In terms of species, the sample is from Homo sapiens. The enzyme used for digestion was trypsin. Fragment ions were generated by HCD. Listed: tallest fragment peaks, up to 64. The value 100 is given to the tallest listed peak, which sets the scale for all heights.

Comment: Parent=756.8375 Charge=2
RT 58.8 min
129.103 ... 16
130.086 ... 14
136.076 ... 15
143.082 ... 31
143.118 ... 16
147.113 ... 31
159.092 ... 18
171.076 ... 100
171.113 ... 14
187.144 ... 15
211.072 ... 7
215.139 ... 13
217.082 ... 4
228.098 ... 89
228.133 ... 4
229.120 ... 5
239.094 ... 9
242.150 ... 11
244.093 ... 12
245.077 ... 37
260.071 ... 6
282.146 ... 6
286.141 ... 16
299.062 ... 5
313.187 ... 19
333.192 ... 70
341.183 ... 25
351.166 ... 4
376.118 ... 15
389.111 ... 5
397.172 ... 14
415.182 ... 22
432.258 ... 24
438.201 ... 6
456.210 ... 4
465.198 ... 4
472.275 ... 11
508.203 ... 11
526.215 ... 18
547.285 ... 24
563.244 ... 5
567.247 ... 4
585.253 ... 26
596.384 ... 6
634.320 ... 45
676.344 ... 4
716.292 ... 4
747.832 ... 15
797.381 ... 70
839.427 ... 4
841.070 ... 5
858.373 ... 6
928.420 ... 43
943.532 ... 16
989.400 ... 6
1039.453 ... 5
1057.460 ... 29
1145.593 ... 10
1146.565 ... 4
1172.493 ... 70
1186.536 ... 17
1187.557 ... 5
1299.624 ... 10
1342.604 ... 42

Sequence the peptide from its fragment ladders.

Converting the precursor at m/z 756.8375 (2+) to neutral mass gives 1511.660 Da.

Series: y; read from: C-terminus; start: water plus a proton (19.018):
y1 147.113: +128.095 = K
y2 333.192: +186.079 = W
y3 432.258: +99.066 = V
y4 547.285: +115.027 = D
y5 634.320: +87.035 = S
y6 797.381: +163.061 = Y
y7 928.420: +131.039 = M
y8 1057.460: +129.040 = E
y9 1172.493: +115.033 = D
y11 1342.604: +170.111 = a gap (could be A + V, or G + L/I, in either order)
From: last y ion; to: whole peptide (MH+); difference: 170.06 = Q with the terminal +42.01

b series, N-terminal end first, starting from the mass of a proton (1.007):
b1 171.076: +170.069 = Q with the terminal +42.01
b2 228.098: +57.022 = G
b3 341.183: +113.085 = L/I
b4 456.210: +115.027 = D
b5 585.253: +129.043 = E
b6 716.292: +131.039 = M

The peptide in the match is [Acetyl]-QGLDEMYSDVWK, at 1511.660 Da by calculation. These steps cannot tell L from I.

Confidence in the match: 99%
Ions assigned:
ion	m/z
b1	171.076
b2	228.098
y2	333.192
y6	797.381
y9	1172.493
y5	634.320
y7	928.420
y11	1342.604
internal DE	245.077
a1	143.082
y1	147.113
y8	1057.460
b5	585.253
b3	341.183
y4	547.285
y3	432.258
internal GLDE	415.182
a3	313.187
W immonium	159.092
y1-H2O	129.103
internal GL-CO	143.118
internal GLD	286.141
precursor-H2O²⁺	747.832
Y immonium	136.076
internal DEM	376.118
internal GL	171.113
y1-NH3	130.086
b2-NH3	211.072
b4-H2O	438.201
internal LD	229.120
y8-H2O	1039.453
b6	716.292
b4	456.210
internal YSDV	465.198
internal DE-CO	217.082
b5-H2O	567.247